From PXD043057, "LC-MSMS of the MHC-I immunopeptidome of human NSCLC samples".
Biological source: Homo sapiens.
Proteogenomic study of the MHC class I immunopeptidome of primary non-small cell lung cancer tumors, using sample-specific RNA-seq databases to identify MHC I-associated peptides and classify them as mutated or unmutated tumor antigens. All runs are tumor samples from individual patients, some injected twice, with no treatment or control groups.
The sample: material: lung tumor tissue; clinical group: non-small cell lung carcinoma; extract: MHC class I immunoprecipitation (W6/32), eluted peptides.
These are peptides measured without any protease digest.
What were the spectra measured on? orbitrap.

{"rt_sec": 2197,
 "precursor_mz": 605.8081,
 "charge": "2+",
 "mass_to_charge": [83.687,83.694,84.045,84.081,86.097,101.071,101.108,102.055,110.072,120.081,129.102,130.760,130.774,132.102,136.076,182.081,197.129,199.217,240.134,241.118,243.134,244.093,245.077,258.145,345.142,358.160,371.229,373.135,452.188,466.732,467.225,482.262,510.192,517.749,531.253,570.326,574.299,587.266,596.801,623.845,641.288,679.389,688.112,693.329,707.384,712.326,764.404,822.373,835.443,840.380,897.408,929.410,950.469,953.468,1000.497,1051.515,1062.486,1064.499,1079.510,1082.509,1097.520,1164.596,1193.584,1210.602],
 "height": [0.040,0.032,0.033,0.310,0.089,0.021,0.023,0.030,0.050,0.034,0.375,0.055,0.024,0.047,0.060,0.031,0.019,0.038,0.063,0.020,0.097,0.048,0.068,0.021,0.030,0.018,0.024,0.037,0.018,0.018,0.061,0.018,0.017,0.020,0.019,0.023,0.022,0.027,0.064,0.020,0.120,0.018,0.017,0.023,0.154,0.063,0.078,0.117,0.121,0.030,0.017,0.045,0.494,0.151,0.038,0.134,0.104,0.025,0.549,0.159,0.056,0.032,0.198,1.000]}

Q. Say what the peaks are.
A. 132.10 -> y1 +L, 641.29 -> y6, 712.33 -> y7 +A, 840.38 -> y8 +Q, 953.47 -> y9 +L, 1082.51 -> y10 +E, 258.15 -> b2 +KE, 371.23 -> b3 +L, 570.33 -> b5 +QA, 707.38 -> b6 +H, 764.40 -> b7 +G, 835.44 -> b8 +A, 950.47 -> b9 +D, 1079.51 -> b10 +E, 243.13 -> y2-H2O, 358.16 -> y3-H2O, 822.37 -> y8-H2O, 1064.50 -> y10-H2O, 240.13 -> b2-H2O, 241.12 -> b2-NH3, 482.26 -> b4-NH3, 466.73 -> b9-H2O++, 467.23 -> b9-NH3++, 1062.49 -> b10-NH3, 531.25 -> b10-H2O++, 101.11 -> a1, 679.39 -> a6, 1051.52 -> a10, 596.80 -> precursor-H2O++, 1210.60 -> precursor, 244.09 -> int. GAD, 245.08 -> int. DE, 373.14 -> int. GADE, 84.05 -> Imm-E-H2O, 84.08 -> Imm-K-NH3, 86.10 -> Imm-L/I, 101.07 -> Imm-Q, 102.06 -> Imm-E, 110.07 -> Imm-H

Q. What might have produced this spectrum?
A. KELQAHGADEL
P(correct): 0.99

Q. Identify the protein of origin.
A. Actin-related protein 2/3 complex subunit 2 (ARPC2, O15144), residues 65 to 75.

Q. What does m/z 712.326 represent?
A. The peak at m/z 712.326 comes from y7, that is, the last 7 residues (AHGADEL), charge 1+.